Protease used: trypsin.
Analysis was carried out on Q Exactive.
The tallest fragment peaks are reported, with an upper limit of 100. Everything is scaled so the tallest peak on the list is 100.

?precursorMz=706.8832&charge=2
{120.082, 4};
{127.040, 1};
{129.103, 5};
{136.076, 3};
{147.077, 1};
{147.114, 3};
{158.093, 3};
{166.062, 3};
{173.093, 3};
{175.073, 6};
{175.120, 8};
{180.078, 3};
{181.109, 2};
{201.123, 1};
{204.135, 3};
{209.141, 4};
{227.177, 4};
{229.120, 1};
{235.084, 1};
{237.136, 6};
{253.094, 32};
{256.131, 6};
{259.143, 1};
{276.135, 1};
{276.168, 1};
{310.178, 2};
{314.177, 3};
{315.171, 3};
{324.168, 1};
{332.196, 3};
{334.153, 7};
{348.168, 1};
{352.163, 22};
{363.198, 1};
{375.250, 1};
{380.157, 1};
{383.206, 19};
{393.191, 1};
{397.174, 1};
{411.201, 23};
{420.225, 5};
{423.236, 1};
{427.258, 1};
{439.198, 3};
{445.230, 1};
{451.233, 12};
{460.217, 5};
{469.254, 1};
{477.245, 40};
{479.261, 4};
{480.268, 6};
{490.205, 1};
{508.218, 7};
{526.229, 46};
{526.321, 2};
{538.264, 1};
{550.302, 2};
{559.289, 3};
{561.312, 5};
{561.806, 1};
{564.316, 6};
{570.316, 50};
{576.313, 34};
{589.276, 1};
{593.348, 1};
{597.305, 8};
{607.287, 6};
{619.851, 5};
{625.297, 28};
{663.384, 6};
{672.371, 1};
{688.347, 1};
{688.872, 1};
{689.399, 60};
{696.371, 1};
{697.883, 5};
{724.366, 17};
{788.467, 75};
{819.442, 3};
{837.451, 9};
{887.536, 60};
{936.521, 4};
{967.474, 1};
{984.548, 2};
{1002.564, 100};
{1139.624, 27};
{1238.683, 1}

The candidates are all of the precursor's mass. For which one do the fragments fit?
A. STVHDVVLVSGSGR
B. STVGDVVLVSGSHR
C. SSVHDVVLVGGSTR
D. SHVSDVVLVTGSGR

Chosen: C (SSVHDVVLVGGSTR).

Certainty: 0.99
Fragment assignments: 175.12 (y_1), 276.17 (y_2), 363.20 (y_3), 420.23 (y_4), 477.25 (y_5), 576.31 (y_6), 689.40 (y_7), 788.47 (y_8), 887.54 (y_9), 1002.56 (y_10), 1139.62 (y_11), 570.32 (y_11(2+)), 1238.68 (y_12), 619.85 (y_12(2+)), 175.07 (b_2), 411.20 (b_4), 526.23 (b_5), 625.30 (b_6), 724.37 (b_7), 837.45 (b_8), 936.52 (b_9), 158.09 (y_1-NH3), 259.14 (y_2-NH3), 460.22 (y_5-NH3), 559.29 (y_6-NH3), 672.37 (y_7-NH3), 984.55 (y_10-H2O), 561.31 (y_11-H2O(2+)), 561.81 (y_11-NH3(2+)), 256.13 (b_3-H2O), 393.19 (b_4-H2O), 508.22 (b_5-H2O), 607.29 (b_6-H2O), 819.44 (b_8-H2O), 147.08 (a_2), 383.21 (a_4), 597.31 (a_6), 696.37 (a_7), 697.88 (parent-H2O(2+)), 209.14 (internal VH-CO), 237.14 (internal VH), 253.09 (internal HD), 324.17 (internal SVH), 352.16 (internal VHD), 427.26 (internal DVVL), 439.20 (internal SVHD), 451.23 (internal VHDV)